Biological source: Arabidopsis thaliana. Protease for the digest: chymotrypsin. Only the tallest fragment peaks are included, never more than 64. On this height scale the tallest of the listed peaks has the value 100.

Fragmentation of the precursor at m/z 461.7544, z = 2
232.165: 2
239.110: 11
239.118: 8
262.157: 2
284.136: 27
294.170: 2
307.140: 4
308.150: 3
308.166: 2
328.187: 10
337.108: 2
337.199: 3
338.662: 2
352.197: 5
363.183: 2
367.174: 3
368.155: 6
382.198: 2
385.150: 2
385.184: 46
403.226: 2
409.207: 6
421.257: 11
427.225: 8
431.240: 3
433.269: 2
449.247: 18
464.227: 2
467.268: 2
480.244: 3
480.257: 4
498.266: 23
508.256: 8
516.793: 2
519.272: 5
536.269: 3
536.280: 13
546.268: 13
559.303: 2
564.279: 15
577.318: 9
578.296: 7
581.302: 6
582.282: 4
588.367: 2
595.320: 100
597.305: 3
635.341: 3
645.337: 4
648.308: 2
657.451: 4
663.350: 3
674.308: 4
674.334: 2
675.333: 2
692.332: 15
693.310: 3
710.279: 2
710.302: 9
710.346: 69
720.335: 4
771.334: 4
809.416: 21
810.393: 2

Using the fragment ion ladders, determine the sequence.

Given a precursor m/z of 461.7544 and a charge of 2+, the neutral mass equals 921.494 Da.

y ions, from the C-terminus, starting at water plus a proton (19.018):
y2 284.136: +265.118 = a gap that may be H + Q (this step gives no order)
y3 385.184: +101.048 = T
y4 498.266: +113.082 = L/I
y5 595.320: +97.054 = P
y6 710.346: +115.026 = D
y7 809.416: +99.070 = V
Step from the final y ion to the whole peptide (MH+): 113.09 = L/I

That gives LVDPLT[265.118 Da]; these steps do not settle the rest. Mass does not tell L from I, so L stands for either.

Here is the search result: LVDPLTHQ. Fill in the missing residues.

265.118: HQ, 265.117 by calculation
The peptide's calculated mass is 921.492 Da.

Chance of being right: 0.99
Marked peaks: 284.136 [y(2)], 385.184 [y(3)], 498.266 [y(4)], 595.320 [y(5)], 710.346 [y(6)], 809.416 [y(7)], 328.187 [b(3)], 367.174 [y(3)-H2O], 368.155 [y(3)-NH3], 480.257 [y(4)-H2O], 578.296 [y(5)-NH3], 692.332 [y(6)-H2O], 352.197 [int LTH]